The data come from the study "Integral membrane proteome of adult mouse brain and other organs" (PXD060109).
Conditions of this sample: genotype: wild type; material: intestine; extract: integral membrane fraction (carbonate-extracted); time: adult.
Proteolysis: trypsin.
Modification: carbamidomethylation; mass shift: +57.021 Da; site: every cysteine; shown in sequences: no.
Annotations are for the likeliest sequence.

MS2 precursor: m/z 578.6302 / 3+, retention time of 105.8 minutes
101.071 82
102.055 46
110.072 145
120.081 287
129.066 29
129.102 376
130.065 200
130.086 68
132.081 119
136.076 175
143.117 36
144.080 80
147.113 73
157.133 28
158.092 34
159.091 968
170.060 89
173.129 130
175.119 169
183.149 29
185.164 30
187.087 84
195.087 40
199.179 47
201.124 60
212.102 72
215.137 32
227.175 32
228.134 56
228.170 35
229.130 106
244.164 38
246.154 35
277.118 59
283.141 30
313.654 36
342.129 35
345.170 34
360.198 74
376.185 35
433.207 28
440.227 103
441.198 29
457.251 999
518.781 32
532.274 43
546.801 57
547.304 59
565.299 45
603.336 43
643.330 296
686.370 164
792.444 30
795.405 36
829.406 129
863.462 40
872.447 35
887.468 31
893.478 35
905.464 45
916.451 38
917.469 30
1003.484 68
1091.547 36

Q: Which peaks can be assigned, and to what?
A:
457.251 → y4
159.091 → imm. W
643.330 → y5
120.081 → imm. F
175.119 → y1
829.406 → y6
229.130 → y4(2+)
440.227 → y4-17
101.071 → imm. Q
360.198 → y3
212.102 → internal-PN
1003.484 → y8
277.118 → internal-FE
228.134 → internal-VQ
102.055 → imm. E
905.464 → b8
916.451 → y7
313.654 → y5-17(2+)
1091.547 → b9
228.170 → b2
376.185 → internal-FEV
246.154 → y2
158.092 → y1-17
887.468 → b8-18
283.141 → internal-PNA

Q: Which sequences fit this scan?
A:
  VKFEVQSSWWPNAR (99%)

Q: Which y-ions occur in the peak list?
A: y1, y2, y3, y4, y5, y6, y7 and y8.

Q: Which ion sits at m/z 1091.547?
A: The ion at m/z 1091.547 is b9, corresponding to the first 9 residues (VKFEVQSSW), charge 1+.